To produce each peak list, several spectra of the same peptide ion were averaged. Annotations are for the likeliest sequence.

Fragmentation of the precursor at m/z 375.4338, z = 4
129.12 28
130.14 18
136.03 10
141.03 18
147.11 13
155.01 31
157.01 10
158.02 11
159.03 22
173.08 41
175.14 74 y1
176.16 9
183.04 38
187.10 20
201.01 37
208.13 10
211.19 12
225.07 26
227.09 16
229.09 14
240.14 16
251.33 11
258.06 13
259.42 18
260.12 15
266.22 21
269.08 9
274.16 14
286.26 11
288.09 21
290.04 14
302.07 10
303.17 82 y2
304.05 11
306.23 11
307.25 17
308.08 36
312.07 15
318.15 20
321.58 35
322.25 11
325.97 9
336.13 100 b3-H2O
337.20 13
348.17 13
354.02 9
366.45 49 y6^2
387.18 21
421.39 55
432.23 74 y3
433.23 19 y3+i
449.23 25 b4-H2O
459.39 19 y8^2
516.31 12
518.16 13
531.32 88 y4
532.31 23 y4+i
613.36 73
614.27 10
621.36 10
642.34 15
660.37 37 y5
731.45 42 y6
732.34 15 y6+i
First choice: ESHLN(deam)GEAEVEKR (99%)
PTMs: deamidation on N5 | Chemical formula: C61H99N19O25 | Matched intensity: 40% | Backbone bonds with an ion: 7 of 12

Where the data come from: The sample material stems from Escherichia coli. The fragments were produced by HCD. The fragment scans are low resolution (about ±0.5 m/z).